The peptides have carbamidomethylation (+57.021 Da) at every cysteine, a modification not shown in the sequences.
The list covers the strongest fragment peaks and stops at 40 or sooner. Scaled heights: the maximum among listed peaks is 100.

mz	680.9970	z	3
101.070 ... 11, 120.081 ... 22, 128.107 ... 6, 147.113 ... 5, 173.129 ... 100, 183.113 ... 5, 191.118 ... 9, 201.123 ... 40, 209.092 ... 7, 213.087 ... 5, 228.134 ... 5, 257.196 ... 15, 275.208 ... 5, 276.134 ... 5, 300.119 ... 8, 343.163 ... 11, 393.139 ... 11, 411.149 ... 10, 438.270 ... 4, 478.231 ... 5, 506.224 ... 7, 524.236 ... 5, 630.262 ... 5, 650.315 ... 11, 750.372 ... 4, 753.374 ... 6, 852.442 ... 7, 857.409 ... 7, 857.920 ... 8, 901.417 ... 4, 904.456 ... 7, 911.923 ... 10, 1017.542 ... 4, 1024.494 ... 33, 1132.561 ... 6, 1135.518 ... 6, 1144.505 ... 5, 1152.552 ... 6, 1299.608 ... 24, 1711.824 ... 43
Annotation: 147.113 = y1 +K; 275.208 = y2 +K; 438.270 = y3 +Y; 753.374 = y6 +DEA; 852.442 = y7 +V; 1024.494 = y9 +GD; 1152.552 = y10 +Q; 650.315 = y11^2 +F; 750.372 = y13^2 +SI; 1711.824 = y15 +PD; 201.123 = b2 +TV; 257.196 = y2-18; 1135.518 = y10-17; 911.923 = y16-18^2; 183.113 = b2-18; 524.236 = b5-18; 173.129 = a2; 213.087 = PD internal; 276.134 = FQ internal; 300.119 = PDS internal; 101.070 = immonium Q; 120.081 = immonium F
Top candidate: TVEPDSIFQGDVDEAYKK, confident
Mods: none | Calculated monoisotopic mass: 2039.9688 Da | Error: +0.2 ppm | Matched intensity: 72% | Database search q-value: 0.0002 | From protein: Male fertility factor kl5 (kl-5, Q5LJN5) | Organism: Drosophila melanogaster | Order not shown by the fragments: T1-V2, P4-D5, S6-I7, G10-D11, D13-A15

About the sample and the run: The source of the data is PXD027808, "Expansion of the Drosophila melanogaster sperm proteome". The sample derives from Drosophila melanogaster. Experimental condition: strain: w1118; material: sperm from seminal vesicles; time: 7 days old; medium: cornmeal medium. The peptides result from digestion with trypsin. Mass spectrometer: Q Exactive.